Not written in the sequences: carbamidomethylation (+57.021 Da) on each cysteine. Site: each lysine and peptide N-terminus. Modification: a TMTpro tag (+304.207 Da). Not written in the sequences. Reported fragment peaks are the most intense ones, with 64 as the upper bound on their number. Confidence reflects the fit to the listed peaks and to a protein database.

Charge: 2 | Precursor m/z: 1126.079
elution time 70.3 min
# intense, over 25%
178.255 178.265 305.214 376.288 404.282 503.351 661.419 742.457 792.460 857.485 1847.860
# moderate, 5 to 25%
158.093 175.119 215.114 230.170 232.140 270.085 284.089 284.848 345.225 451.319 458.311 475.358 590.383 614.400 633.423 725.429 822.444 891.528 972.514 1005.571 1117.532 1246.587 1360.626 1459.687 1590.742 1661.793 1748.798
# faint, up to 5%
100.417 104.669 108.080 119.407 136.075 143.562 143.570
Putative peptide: VVSAMVNCNDDQGVLLGR [99%]
Formula: C87[13C]7H160N26[15N]2O31S2; Explained intensity: 77%; Backbone bonds with an ion: 15 of 17; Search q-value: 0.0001; Organism: Mus musculus; Residues the ladder does not order: C8-N9, G13-V14
Fragment annotation: 158.093 y1-NH3; 175.119 y1; 215.114 y2-NH3; 232.140 y2; 305.214 cleaved tag; 345.225 y3; 376.288 a1; 404.282 b1; 458.311 y4; 475.358 a2; 503.351 b2; 590.383 b3; 614.400 y6; 633.423 a4; 661.419 b4; 725.429 y7-NH3; 742.457 y7; 792.460 b5; 857.485 y8; 891.528 b6; 972.514 y9; 1005.571 b7; 1246.587 y11; 1360.626 y12; 1459.687 y13; 1590.742 y14; 1748.798 y16; 1847.860 y17

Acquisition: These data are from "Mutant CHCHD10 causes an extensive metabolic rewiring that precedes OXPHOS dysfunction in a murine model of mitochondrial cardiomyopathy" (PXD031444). The sample originates from Mus musculus. The sample: material: heart. The digestion used trypsin. Fragmentation was carried out by HCD, with Orbitrap Fusion Lumos as the instrument.